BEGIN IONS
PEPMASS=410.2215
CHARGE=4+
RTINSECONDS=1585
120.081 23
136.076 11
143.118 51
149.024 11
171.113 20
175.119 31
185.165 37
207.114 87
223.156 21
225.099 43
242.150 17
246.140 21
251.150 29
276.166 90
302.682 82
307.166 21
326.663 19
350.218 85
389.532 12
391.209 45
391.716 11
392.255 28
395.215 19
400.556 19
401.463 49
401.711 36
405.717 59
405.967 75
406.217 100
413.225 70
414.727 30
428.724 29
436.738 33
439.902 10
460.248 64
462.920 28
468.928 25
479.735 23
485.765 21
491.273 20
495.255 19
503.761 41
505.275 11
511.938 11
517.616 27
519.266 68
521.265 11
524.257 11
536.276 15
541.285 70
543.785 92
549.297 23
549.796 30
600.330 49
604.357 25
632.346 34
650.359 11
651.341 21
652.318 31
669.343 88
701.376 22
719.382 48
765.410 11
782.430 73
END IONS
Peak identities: 175.119 (y1 +R); 276.166 (y2 +T); 413.225 (y3 +H); 207.114 (y3^2); 541.285 (y4 +Q); 669.343 (y5 +Q); 782.430 (y6 +L); 391.716 (y6^2); 460.248 (y7^2 +H); 307.166 (y7^3); 503.761 (y8^2 +S); 517.616 (y12^3); 391.209 (b3 +SFR); 519.266 (b4 +Q); 632.346 (b5 +L); 719.382 (b6 +S); 428.724 (b7^2 +H); 549.297 (b9^2 +LQ); 395.215 (y3-H2O); 524.257 (y4-NH3); 651.341 (y5-H2O); 652.318 (y5-NH3); 326.663 (y5-NH3^2); 765.410 (y6-NH3); 495.255 (y8-NH3^2); 701.376 (b6-H2O); 491.273 (a4); 604.357 (a5); 405.717 (precursor-H2O^4); 405.967 (precursor-NH3^4); 223.156 (int HL-CO); 225.099 (int SH); 242.150 (int QL); 251.150 (int HL); 120.081 (F immonium); 406.217 (precursor-NH3^4 isotope); 549.796 (b9^2 isotope)
First choice: SFRQLSHLQQHTR
How sure: very strong
Next best: none
Mods: none
Formula: C70H112N26O20
Calculated monoisotopic mass: 1636.8546 Da
Precursor error: +1.4 ppm
Intensity explained: 65%
Cleavages seen: 11 of 12
Observed mass: 1636.857 Da
Residues the ladder does not order: F2-R3

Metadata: This sample is of Homo sapiens origin. Experimental condition: strain: U2OS; extract: His10-SUMO-2 conjugate purification (denaturing). The proteins were cleaved with trypsin. Precursors were fragmented using HCD.